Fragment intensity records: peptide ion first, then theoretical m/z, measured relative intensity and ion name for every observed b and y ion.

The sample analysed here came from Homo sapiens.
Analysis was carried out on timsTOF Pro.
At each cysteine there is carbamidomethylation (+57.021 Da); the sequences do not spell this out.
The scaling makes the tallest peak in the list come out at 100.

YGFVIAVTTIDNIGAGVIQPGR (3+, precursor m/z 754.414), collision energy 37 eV
329.193	34 y3;
368.160	30 b3;
399.235	31 y8²⁺;
457.252	88 y4;
467.229	58 b4;
570.336	46 y5;
580.313	34 b5;
669.404	45 y6;
726.426	70 y7;
750.419	45 b7;
797.463	41 y8;
841.465	26 y17²⁺;
851.466	16 b8;
854.484	100 y9;
1049.586	54 y21²⁺

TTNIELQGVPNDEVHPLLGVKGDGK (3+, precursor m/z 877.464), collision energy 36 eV
317.146	48 b3;
430.230	79 b4;
504.278	88 y5;
559.272	97 b5;
610.362	100 y12²⁺;
660.367	25 y7;
672.356	77 b6;
732.396	100 y14²⁺;
837.944	62 y16²⁺;
857.436	60 b8;
872.929	70 b16²⁺;
915.989	90 y18²⁺;
956.505	8 b9;
980.018	81 y19²⁺;
983.588	48 y10;
1036.560	54 y20²⁺;
1101.082	45 y21²⁺;
1157.624	96 y22²⁺;
1214.645	55 y23²⁺

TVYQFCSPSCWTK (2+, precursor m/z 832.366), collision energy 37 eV
364.187	42 b3;
434.240	63 y3;
492.245	54 b4;
594.270	40 y4;
639.314	37 b5;
681.302	51 y5;
778.355	100 y6;
799.344	30 b6;
865.387	41 y7;
886.376	19 b7;
1025.418	42 y8;
1172.486	46 y9;
1300.545	29 y10;
1463.608	22 y11

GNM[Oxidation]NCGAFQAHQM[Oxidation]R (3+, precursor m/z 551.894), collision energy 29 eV
329.658	100 y5²⁺;
393.687	49 y6²⁺;
450.213	86 y3;
467.222	56 y7²⁺;
502.740	47 y8²⁺;
531.251	62 y9²⁺;
587.272	42 y4;
611.266	65 y10²⁺;
658.309	20 y5;
668.288	20 y11²⁺;
741.805	59 y12²⁺;
786.368	53 y6;
1061.495	32 y9

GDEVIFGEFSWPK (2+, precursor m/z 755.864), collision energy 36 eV
302.098	41 b3;
401.167	100 b4;
430.245	88 y3;
514.251	51 b5;
517.277	73 y4;
664.345	54 y5;
793.388	70 y6;
847.383	33 b8;
850.409	44 y7;
997.478	69 y8;
1110.562	66 y9;
1209.630	26 y10;
1338.673	50 y11

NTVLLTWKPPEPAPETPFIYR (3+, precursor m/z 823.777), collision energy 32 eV
428.250	29 b4;
511.769	100 y8²⁺;
541.334	78 b5;
642.382	18 b6;
695.388	7 y5;
724.401	70 b13²⁺;
757.388	6 y13²⁺;
821.435	71 y14²⁺;
914.475	19 y15²⁺;
1022.531	30 y8;
1078.083	51 y18²⁺;
1127.617	64 y19²⁺;
1190.620	15 y10

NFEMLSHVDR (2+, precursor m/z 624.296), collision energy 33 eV
262.119	76 b2;
391.161	24 b3;
522.202	54 b4;
526.273	81 y4;
613.305	100 y5;
726.389	81 y6;
857.430	45 y7;
986.472	60 y8;
1073.472	36 b9;
1133.541	57 y9

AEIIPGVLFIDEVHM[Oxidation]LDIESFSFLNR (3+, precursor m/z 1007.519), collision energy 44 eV
314.171	92 b3;
427.255	71 b4;
581.329	98 b6;
636.346	77 y5;
680.398	62 b7;
862.427	51 y14²⁺;
984.462	88 y16²⁺;
999.489	76 y8;
1297.652	100 y22²⁺;
1340.684	73 y11

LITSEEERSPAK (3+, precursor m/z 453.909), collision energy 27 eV
315.203	61 y3;
402.235	44 y4;
473.235	55 y8²⁺;
516.751	100 y9²⁺;
558.336	29 y5;
567.275	44 y10²⁺;
623.817	39 y11²⁺;
687.378	20 y6;
816.421	50 y7;
945.464	48 y8;
1032.496	56 y9;
1045.516	36 b9;
1133.543	7 y10